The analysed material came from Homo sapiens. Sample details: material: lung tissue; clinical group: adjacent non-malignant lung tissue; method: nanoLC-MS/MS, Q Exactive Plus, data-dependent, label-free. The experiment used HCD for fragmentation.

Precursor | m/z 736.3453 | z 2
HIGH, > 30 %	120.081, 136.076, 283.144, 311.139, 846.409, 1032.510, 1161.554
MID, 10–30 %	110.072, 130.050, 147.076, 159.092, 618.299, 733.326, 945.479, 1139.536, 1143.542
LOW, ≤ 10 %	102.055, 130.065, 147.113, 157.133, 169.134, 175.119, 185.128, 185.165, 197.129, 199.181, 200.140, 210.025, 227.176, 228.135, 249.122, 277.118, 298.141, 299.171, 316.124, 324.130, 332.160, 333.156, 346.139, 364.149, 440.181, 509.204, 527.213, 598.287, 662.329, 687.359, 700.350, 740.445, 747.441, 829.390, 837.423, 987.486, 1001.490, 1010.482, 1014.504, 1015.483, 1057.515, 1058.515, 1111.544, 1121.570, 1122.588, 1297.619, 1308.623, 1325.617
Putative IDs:
1. YFESVLDREWQ 0.99
Theoretical neutral mass: 1470.6779 Da
Mass error: -1.3 ppm
Explained intensity: 82%
Organism: Homo sapiens
Residues the ladder does not order: R8-E9
Ion assignments:
283.144	a2
136.076	Y immonium
1161.554	y9
846.409	y6
1032.510	y8
120.081	F immonium
311.139	b2
733.326	y5
945.479	y7
147.076	y1
1143.542	y9-18
618.299	y4
1139.536	b9
159.092	W immonium
130.050	y1-17
1308.623	y10
440.181	b3
1297.619	a10
1325.617	b10
277.118	internal FE
1015.483	y8-17
509.204	b4-18
333.156	y2
1111.544	a9
346.139	internal FES-18
1014.504	y8-18
829.390	y6-17
527.213	b4
249.122	internal FE-28
364.149	internal FES
102.055	E immonium